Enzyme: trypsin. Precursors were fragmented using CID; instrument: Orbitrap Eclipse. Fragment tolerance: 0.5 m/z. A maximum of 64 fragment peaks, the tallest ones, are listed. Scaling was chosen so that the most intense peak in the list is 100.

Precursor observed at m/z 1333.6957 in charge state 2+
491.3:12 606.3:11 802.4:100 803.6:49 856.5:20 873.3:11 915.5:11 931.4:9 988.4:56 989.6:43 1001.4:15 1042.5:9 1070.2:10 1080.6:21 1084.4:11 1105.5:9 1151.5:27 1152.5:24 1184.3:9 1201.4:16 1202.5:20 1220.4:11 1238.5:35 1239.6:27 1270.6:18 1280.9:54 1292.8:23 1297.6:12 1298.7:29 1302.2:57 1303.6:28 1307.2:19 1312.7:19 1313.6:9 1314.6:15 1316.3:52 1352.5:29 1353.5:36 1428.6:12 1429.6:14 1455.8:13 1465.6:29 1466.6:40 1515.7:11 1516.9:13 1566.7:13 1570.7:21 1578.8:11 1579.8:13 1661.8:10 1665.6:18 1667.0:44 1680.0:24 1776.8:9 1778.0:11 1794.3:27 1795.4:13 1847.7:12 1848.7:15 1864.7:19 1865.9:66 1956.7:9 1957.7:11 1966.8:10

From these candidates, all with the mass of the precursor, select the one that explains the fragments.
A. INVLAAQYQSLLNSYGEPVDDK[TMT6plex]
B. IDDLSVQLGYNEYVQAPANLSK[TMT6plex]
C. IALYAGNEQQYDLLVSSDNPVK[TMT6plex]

(A)
Matched b and y ion counts: 22 for A, 1 for B and 2 for C.

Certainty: very strong
Peak identities:
y2+ 491.3
y3+ 606.3
y5+ 802.4
y5+ iso1 803.6
b8+ 873.3
y6+ 931.4
y7+ 988.4
y7+ iso1 989.6
b9+ 1001.4
y8+ 1151.5
y8+ iso1 1152.5
b11+ 1201.4
y9-H2O+ or y20++ 1220.4
y9+ 1238.5
y9+ iso1 1239.6
b12-NH3+ 1297.6
b12+ 1314.6
y10+ 1352.5
b13+ 1428.6
y11+ 1465.6
b14+ 1515.7
b14+ iso1 1516.9
y12+ 1578.8
y12+ iso1 1579.8
b15-NH3+ 1661.8
y13+ 1665.6
y14-NH3+ 1776.8
y14-NH3+ iso1 1778.0
b17-NH3+ 1847.7
b17-NH3+ iso1 1848.7
b17+ 1864.7